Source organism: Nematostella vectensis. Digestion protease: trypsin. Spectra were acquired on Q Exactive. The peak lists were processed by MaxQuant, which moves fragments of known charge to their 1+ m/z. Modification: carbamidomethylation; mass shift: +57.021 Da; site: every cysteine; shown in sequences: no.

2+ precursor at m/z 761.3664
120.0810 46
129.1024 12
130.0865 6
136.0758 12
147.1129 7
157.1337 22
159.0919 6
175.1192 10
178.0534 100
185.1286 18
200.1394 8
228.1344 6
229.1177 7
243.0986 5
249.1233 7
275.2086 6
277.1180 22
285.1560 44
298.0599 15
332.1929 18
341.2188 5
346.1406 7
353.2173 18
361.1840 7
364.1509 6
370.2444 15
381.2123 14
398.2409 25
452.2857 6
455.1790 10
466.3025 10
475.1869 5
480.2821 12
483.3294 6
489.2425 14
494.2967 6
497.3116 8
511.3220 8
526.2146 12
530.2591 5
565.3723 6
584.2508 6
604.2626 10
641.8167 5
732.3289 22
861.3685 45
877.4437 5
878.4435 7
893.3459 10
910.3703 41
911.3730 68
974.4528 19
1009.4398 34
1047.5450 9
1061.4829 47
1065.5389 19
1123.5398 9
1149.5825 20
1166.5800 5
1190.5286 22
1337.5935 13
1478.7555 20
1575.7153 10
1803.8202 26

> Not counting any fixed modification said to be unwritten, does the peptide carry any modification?
Nope.

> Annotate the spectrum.
m/z 175.1192: y_1 +R
m/z 361.1840: y_3 +GE
m/z 489.2425: y_4 +Q
m/z 604.2626: y_5 +D
m/z 732.3289: y_6 +Q
m/z 861.3685: y_7 +E
m/z 974.4528: y_8 +I
m/z 1061.4829: y_9 +S
m/z 1190.5286: y_10 +E
m/z 1337.5935: y_11 +F
m/z 185.1286: b_2 +AL
m/z 332.1929: b_3 +F
m/z 530.2591: b_5-H2O
m/z 157.1337: a_2
m/z 346.1406: int FES-H2O
m/z 364.1509: int FES
m/z 120.0810: F immonium

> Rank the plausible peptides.
ALFESIEQDQGER
Confidence: 90%

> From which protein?
HNF-HNF class homeobox protein (Q0ZRG4), residues 858 to 870.

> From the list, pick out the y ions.
y1, y3, y4, y5, y6, y7, y8, y9, y10 and y11.

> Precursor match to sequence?
The error is +5.0 ppm relative to the theoretical m/z of 761.3626.